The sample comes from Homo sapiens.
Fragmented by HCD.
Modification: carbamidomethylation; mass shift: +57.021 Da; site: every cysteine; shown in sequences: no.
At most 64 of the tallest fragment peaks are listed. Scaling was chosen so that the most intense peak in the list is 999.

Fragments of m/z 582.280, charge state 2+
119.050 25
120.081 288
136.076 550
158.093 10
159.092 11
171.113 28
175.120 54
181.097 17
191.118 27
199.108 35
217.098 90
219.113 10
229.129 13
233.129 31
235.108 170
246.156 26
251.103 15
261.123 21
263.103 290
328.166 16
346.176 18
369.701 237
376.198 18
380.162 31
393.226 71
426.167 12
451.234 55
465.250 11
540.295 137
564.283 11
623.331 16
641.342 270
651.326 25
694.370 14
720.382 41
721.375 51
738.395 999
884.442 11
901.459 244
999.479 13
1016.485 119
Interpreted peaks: 175.120 [y1+ +R]; 246.156 [y2+ +A]; 393.226 [y3+ +F]; 540.295 [y4+ +F]; 641.342 [y5+ +T]; 738.395 [y6+ +P]; 369.701 [y6++]; 901.459 [y7+ +Y]; 451.234 [y7++]; 1016.485 [y8+ +D]; 263.103 [b2+ +FD]; 426.167 [b3+ +Y]; 158.093 [y1-NH3+]; 229.129 [y2-NH3+]; 376.198 [y3-NH3+]; 623.331 [y5-H2O+]; 720.382 [y6-H2O+]; 721.375 [y6-NH3+]; 235.108 [a2+]; 171.113 [internal PT-CO]; 181.097 [internal PT-H2O]; 191.118 [internal FA-CO]; 199.108 [internal PT]; 219.113 [internal FA]; 233.129 [internal YP-CO]; 261.123 [internal YP]; 328.166 [internal PTF-H2O]; 346.176 [internal PTF]; 564.283 [internal PTFFA]; 120.081 [F immonium]; 136.076 [Y immonium]
Match: FDYPTFFAR (99%)
Protein: Galactosylceramide sulfotransferase (GAL3ST1, Q99999); Location: 115-123; Protein's organism: Homo sapiens; Order taken from the database: none